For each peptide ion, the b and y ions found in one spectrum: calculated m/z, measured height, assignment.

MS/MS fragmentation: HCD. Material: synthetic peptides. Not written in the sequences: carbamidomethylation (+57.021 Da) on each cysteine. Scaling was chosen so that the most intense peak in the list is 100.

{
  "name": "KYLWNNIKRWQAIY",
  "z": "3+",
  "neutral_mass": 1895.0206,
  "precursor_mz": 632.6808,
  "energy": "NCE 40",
  "moz": [182.081, 292.166, 295.165, 296.168, 405.250, 591.329, 596.335, 608.851, 653.357, 701.891, 705.372, 746.396, 765.920, 801.439, 819.415, 836.441, 964.536, 1077.620, 1191.663, 1305.706],
  "height": [100, 15, 17, 6, 21, 8, 4, 4, 17, 12, 10, 4, 10, 15, 10, 15, 27, 8, 6, 8],
  "annotation": ["y1+", "b2+", "y2+", "b4++", "b3+", "b4+", "y9++", "b9++", "y10++", "b10++", "b5+", "y11++", "b11++", "b12++", "b6+", "y6+", "y7+", "y8+", "y9+", "y10+"]
}

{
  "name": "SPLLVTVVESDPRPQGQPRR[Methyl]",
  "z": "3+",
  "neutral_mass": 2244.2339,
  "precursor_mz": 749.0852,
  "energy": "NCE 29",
  "moz": [185.092, 189.135, 298.176, 411.260, 510.329, 553.320, 611.376, 654.350, 697.388, 710.445, 718.871, 768.406, 809.513, 817.940, 868.464, 917.998, 938.556, 974.540, 1031.082, 1140.615],
  "height": [5, 7, 18, 16, 11, 100, 4, 3, 3, 1, 5, 13, 1, 8, 30, 18, 1, 7, 1, 3],
  "annotation": ["b2+", "y1+", "b3+", "b4+", "b5+", "y9++", "b6+", "y11++", "b13++", "b7+", "y12++", "y13++", "b8+", "y14++", "y15++", "y16++", "b9+", "y17++", "y18++", "b11+"]
}

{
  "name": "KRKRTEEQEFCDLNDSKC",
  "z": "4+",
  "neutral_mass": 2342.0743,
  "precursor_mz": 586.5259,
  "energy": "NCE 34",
  "moz": [179.048, 285.203, 307.143, 312.126, 352.868, 368.668, 394.175, 395.883, 400.248, 444.905, 464.770, 498.249, 509.202, 528.799, 536.591, 574.286, 593.320, 623.245, 666.855, 736.329, 746.870, 804.383, 851.356, 860.925, 1011.387],
  "height": [15, 1, 19, 3, 4, 3, 27, 17, 2, 9, 6, 4, 23, 17, 14, 2, 88, 43, 47, 5, 4, 100, 6, 5, 1],
  "annotation": ["y1+", "b2+", "y2+", "y5++", "b8+++", "y6++", "y3+", "b9+++", "b6++", "b10+++", "b7++", "b11+++", "y4+", "b8++", "b12+++", "b13+++", "b9++", "y5+", "b10++", "y6+", "b11++", "b12++", "y7+", "b13++", "y8+"]
}

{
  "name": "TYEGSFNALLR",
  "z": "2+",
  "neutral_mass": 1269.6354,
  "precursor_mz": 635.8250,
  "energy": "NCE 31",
  "moz": [175.119, 265.118, 288.203, 394.161, 401.287, 472.324, 586.367, 733.436, 820.468, 877.489, 1006.532, 1169.595],
  "height": [10, 43, 8, 5, 7, 9, 14, 15, 14, 73, 100, 2],
  "annotation": ["y1+", "b2+", "y2+", "b3+", "y3+", "y4+", "y5+", "y6+", "y7+", "y8+", "y9+", "y10+"]
}